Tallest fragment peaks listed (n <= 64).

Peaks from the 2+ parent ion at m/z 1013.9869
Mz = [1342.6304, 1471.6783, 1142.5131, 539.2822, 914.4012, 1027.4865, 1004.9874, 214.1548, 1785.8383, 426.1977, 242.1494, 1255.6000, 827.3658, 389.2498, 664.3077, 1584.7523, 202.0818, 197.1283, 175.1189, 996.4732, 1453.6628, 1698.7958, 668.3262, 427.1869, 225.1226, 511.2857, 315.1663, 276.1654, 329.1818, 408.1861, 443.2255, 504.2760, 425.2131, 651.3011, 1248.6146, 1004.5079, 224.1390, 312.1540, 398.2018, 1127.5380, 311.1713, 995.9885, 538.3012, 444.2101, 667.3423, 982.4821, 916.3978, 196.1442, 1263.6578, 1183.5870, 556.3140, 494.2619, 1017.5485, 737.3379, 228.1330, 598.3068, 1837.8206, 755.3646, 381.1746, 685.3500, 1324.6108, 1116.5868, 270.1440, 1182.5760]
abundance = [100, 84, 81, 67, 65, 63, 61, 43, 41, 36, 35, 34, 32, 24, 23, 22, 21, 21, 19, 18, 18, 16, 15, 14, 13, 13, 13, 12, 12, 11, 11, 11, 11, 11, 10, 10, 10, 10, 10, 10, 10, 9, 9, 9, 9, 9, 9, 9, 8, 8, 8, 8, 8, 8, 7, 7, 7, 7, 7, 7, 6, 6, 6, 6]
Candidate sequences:
#1 QLSNLESLDLSYC[+57.0215]DITR [firm, 99%]
PTMs: carbamidomethylation on C13
Monoisotopic mass: 2025.9677 Da
Mass error: -4.2 ppm
Share of listed intensity explained: 82%
Bonds covered: 15 of 16
From protein: Uncharacterized protein (A0A7M7QQB5)
Position in protein: 514-530
Species: Nasonia vitripennis
Residues the ladder does not order: Q1-L2
Annotated peaks: y11 = 1342.63 | y12 = 1471.68 | y9 = 1142.51 | b5-17 = 539.28 | y7 = 914.40 | y8 = 1027.49 | prec-18^2 = 1004.99 | a2 = 214.15 | y15 = 1785.84 | b4-17 = 426.20 | b2 = 242.15 | y10 = 1255.60 | y6 = 827.37 | y3 = 389.25 | y5 = 664.31 | y13 = 1584.75 | int SN = 202.08 | y1 = 175.12 | y12-18 = 1453.66 | y14 = 1698.80 | b6-17 = 668.33 | b2-17 = 225.12 | int LSN = 315.17 | y2 = 276.17 | b3 = 329.18 | b4 = 443.23 | y4 = 504.28 | b4-18 = 425.21 | b2-18 = 224.14 | b3-17 = 312.15 | b3-18 = 311.17 | b5-18 = 538.30 | int SNLE = 444.21 | b6-18 = 667.34 | b9-18 = 982.48 | b11-17 = 1183.59 | b5 = 556.31 | int NL = 228.13 | b6 = 685.35 | y11-18 = 1324.61

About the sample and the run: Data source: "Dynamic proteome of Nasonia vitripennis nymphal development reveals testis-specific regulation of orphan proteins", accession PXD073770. Sampled organism(s): Nasonia vitripennis. Digestion was done with trypsin. The experiment used Q Exactive HF as its mass spectrometer.